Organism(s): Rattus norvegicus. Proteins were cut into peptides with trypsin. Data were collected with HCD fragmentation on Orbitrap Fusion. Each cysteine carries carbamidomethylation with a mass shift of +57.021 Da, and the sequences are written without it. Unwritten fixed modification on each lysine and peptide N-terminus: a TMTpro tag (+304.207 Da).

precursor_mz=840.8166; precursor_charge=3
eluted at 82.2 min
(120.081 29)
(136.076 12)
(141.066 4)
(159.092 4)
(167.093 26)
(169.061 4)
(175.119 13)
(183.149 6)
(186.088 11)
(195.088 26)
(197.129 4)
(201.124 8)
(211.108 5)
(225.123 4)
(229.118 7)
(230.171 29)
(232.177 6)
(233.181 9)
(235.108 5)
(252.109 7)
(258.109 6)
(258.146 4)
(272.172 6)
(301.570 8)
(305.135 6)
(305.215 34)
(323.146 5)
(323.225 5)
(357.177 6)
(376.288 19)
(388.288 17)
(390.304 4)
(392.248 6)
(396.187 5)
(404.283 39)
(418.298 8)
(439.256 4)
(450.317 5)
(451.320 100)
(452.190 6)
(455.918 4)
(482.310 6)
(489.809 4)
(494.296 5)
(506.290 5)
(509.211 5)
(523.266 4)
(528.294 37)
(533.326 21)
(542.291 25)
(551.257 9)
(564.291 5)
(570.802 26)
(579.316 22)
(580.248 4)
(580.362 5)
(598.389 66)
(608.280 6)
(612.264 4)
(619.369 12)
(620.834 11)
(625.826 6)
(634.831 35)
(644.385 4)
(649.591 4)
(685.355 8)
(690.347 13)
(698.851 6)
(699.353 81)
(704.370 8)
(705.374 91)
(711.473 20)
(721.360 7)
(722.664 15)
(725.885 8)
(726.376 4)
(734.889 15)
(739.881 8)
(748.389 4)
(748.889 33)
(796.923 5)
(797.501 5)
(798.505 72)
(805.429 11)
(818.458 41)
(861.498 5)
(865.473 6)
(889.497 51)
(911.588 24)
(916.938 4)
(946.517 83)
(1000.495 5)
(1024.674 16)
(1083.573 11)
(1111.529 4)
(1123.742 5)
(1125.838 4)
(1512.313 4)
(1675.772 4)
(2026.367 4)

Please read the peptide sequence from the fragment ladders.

Since the precursor at m/z 840.8166 has charge 3+, its neutral mass is 2519.428 Da.

From the C-terminus, the y series, with water plus one proton (19.018) as its origin:
y1 451.320: +432.302 = K(+304.21)
y2 598.389: +147.069 = F
y3 711.473: +113.084 = L/I
y4 798.505: +87.032 = S
y5 911.588: +113.083 = L/I
y6 1024.674: +113.086 = L/I
y7 1123.742: +99.068 = V
From the final y ion to the whole peptide (MH+): 1396.69 = residues left unassigned

b ions read from the N-terminal end; the starting point is a proton (1.007):
b1 404.283: +403.276 = V with the terminal +304.21
b2 533.326: +129.043 = E
b4 705.374: +172.048 = perhaps D + G (order unknown)
b5 818.458: +113.084 = L/I
b6 889.497: +71.039 = A
b7 946.517: +57.020 = G
b8 1083.573: +137.056 = H

Given the precursor mass, the b ion at 1083.573 and the y ion at 1123.742 break bonds that are 314.13 apart: perhaps Q + W (order unknown)

From these steps alone: VE[gap 172.048]LAGH[gap 314.13]VLLSLFK. Leu and Ile weigh the same, so both are written L.

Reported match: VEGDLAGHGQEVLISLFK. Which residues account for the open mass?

Gap 172.048 -> GD (172.048)
Gap 314.13 -> GQE (314.123)
Whole peptide: calculated 2519.424 Da, measured 2519.428.

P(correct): 0.99
Matched peaks: imm. F at 120.081 | internal GH-CO at 167.093 | internal GQ at 186.088 | internal GH at 195.088 | internal IS at 201.124 | internal DL at 229.118 | internal GHG at 252.109 | internal QE at 258.109 | intact tag at 305.215 | internal HGQ at 323.146 | internal QEV at 357.177 | a1 at 376.288 | b1 at 404.283 | y1 at 451.320 | internal HGQE at 452.190 | b2 at 533.326 | b8++ at 542.291 | b9++ at 570.802 | y2 at 598.389 | b10-H2O++ at 625.826 | b10++ at 634.831 | b11-H2O++ at 690.347 | b11++ at 699.353 | b4 at 705.374 | y3 at 711.473 | b12-H2O++ at 739.881 | b12++ at 748.889 | b13-NH3++ at 796.923 | y4 at 798.505 | b13++ at 805.429 | b5 at 818.458 | a6 at 861.498 | b6 at 889.497 | y5 at 911.588 | b7 at 946.517 | y6 at 1024.674 | b8 at 1083.573 | y7 at 1123.742